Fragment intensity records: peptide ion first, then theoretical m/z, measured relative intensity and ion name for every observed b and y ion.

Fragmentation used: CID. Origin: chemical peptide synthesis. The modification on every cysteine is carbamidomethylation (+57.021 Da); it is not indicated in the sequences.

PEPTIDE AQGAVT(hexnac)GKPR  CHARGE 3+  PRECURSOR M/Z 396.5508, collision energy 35
BEGIN PEAKS
200.103:140 b2
200.637:20 y3(2+)
430.745:30 y6(2+)
457.288:10 y4
466.264:20 y7(2+)
494.775:999 y8(2+)
558.804:20 y9(2+)
END PEAKS

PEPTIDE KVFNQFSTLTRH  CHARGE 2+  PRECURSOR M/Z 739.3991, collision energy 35
BEGIN PEAKS
228.171:21 b2
312.178:94 y2
357.698:73 y6(2+)
375.239:83 b3
413.226:198 y3
489.282:94 b4
495.262:42 y8(2+)
526.310:208 y4
552.283:104 y9(2+)
583.814:83 b10(2+)
617.341:166 b5
625.817:999 y10(2+)
627.357:281 y5
661.864:708 b11(2+)
675.352:749 y11(2+)
714.389:749 y6
764.409:125 b6
851.441:83 b7
861.458:905 y7
952.489:62 b8
989.516:416 y8
1065.573:125 b9
1103.559:416 y9
1166.620:94 b10
1250.628:458 y10
1322.722:270 b11
1349.696:104 y11
END PEAKS

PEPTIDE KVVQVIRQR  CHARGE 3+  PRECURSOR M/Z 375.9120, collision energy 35
BEGIN PEAKS
400.248:59 y6(2+)
449.783:617 y7(2+)
499.317:999 y8(2+)
END PEAKS

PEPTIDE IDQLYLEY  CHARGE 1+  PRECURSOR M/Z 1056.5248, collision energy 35
BEGIN PEAKS
357.177:60 b3
470.261:40 b4
587.271:60 y4
633.324:350 b5
700.355:30 y5
746.408:420 b6
828.414:30 y6
875.451:999 b7
END PEAKS

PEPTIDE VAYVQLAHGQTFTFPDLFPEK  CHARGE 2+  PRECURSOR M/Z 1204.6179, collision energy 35
BEGIN PEAKS
373.208:390 y3
433.245:30 b4
520.277:210 y4
561.303:40 b5
584.809:10 b11(2+)
620.816:30 y10(2+)
633.361:450 y5
658.343:10 b12(2+)
671.340:10 y11(2+)
674.387:90 b6
745.424:150 b7
748.388:60 y6
832.409:60 y14(2+)
845.440:989 y7
867.928:40 y15(2+)
882.483:500 b8
888.441:20 b16(2+)
924.470:80 y16(2+)
939.505:180 b9
944.983:10 b17(2+)
988.499:50 y17(2+)
992.509:350 y8
1018.517:20 b18(2+)
1038.033:170 y18(2+)
1067.044:20 b19(2+)
1067.563:270 b10
1093.556:320 y9
1119.565:210 y19(2+)
1131.565:30 b20(2+)
1155.084:60 y20(2+)
1168.611:160 b11
1240.625:200 y10
1315.679:290 b12
1341.672:290 y11
1416.727:230 b13
1469.731:100 y12
1526.753:999 y13
1563.795:849 b14
1660.848:30 b15
1663.812:799 y14
1734.849:460 y15
1775.875:649 b16
1847.933:140 y16
1888.959:320 b17
1975.991:40 y17
END PEAKS

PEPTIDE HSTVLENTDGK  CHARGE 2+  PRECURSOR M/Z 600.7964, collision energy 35
BEGIN PEAKS
204.134:210 y2
225.098:315 b2
425.214:105 b4
534.252:210 y5
538.298:105 b5
663.294:210 y6
667.341:158 b6
776.378:421 y7
875.447:315 y8
976.495:999 y9
997.458:526 b9
1054.480:105 b10
1063.527:683 y10
END PEAKS

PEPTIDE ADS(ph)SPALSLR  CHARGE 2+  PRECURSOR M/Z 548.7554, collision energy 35
BEGIN PEAKS
175.119:60 y1
187.071:80 b2
288.203:170 y2
328.708:100 y6(2+)
354.070:80 b3
375.235:769 y3
441.102:20 b4
455.723:60 y8(2+)
488.319:170 y4
513.237:50 y9(2+)
538.154:10 b5
559.356:80 y5
609.192:40 b6
656.409:999 y6
722.276:50 b7
743.441:160 y7
809.308:20 b8
910.439:100 y8
922.392:20 b9
END PEAKS

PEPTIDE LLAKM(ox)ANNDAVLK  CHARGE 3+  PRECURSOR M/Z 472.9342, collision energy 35
BEGIN PEAKS
227.175:90 b2
260.197:10 y2
298.213:10 b3
330.190:10 y6(2+)
359.265:10 y3
379.715:90 b7(2+)
387.211:10 y7(2+)
422.730:10 y8(2+)
426.307:10 b4
430.302:20 y4
436.737:10 b8(2+)
545.329:30 y5
560.295:40 y10(2+)
595.814:999 y11(2+)
635.845:10 b12(2+)
652.356:110 y12(2+)
659.372:40 y6
END PEAKS

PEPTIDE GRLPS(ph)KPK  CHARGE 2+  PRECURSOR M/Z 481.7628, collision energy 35
BEGIN PEAKS
214.130:20 b2
244.166:50 y2
327.214:40 b3
360.184:20 b6(2+)
372.261:20 y3
408.710:20 b7(2+)
424.267:999 b4
539.259:10 y4
591.265:20 b5
636.312:20 y5
719.360:30 b6
749.396:20 y6
816.413:10 b7
END PEAKS

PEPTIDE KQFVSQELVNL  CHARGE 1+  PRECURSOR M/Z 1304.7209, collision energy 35
BEGIN PEAKS
458.297:45 y4
503.298:91 b4
590.330:91 b5
715.398:45 y6
718.388:136 b6
802.430:91 y7
847.431:227 b7
960.515:454 b8
1059.583:999 b9
1173.626:272 b10
1176.626:45 y10
END PEAKS

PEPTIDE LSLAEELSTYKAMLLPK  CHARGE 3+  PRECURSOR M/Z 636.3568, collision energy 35
BEGIN PEAKS
201.123:50 b2
244.166:20 y2
314.207:30 b3
357.250:30 y3
385.245:40 b4
400.757:10 y7(2+)
482.288:20 y8(2+)
514.287:20 b5
532.812:80 y9(2+)
576.328:110 y10(2+)
601.374:30 y5
618.330:180 b11(2+)
653.848:10 b12(2+)
672.411:40 y6
697.392:140 y12(2+)
756.414:20 b7
761.913:430 y13(2+)
797.431:729 y14(2+)
800.506:20 y7
832.452:60 b15(2+)
843.446:20 b8
853.974:999 y15(2+)
880.979:30 b16(2+)
897.490:340 y16(2+)
END PEAKS

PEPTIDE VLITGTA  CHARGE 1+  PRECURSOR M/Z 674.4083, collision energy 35
BEGIN PEAKS
213.160:32 b2
326.244:95 b3
349.172:379 y4
427.292:326 b4
462.256:358 y5
484.313:389 b5
575.340:32 y6
585.361:999 b6
END PEAKS